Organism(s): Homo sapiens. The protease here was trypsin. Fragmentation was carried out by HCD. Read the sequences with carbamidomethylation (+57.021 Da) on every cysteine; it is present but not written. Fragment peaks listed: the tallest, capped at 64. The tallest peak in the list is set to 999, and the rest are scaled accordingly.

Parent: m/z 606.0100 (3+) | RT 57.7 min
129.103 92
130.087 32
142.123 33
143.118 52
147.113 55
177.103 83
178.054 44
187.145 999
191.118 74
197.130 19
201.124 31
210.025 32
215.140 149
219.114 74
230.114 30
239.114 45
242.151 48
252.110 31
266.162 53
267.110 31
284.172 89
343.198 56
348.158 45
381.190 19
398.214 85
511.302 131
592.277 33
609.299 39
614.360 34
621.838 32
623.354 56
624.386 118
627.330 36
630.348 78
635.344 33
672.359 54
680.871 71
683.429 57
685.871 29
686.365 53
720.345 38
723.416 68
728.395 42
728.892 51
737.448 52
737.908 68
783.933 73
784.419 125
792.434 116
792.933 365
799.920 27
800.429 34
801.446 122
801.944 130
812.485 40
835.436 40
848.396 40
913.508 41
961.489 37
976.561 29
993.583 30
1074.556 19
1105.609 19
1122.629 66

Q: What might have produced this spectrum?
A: TIQLTHEQQLILNHK
Chance of being right: 0.99

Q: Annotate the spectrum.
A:
187.145 a2
792.933 y13-17^2
215.140 b2
511.302 y4
801.944 y13^2 isotope
801.446 y13^2
624.386 y5
792.434 y13-18^2
129.103 y1-18
284.172 y2
398.214 y3
630.348 y10^2
680.871 y11^2
1122.629 y9
343.198 b3
147.113 y1
672.359 y11-17^2
266.162 y2-18
242.151 int IQ
239.114 int TH
130.087 y1-17
621.838 y10-17^2
252.110 int NH
267.110 int HE
993.583 y8
976.561 y8-17
381.190 y3-17
197.130 b2-18
1105.609 y9-17

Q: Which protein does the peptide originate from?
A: F-box DNA helicase 1 (FBH1, Q8NFZ0), residues 438 to 452.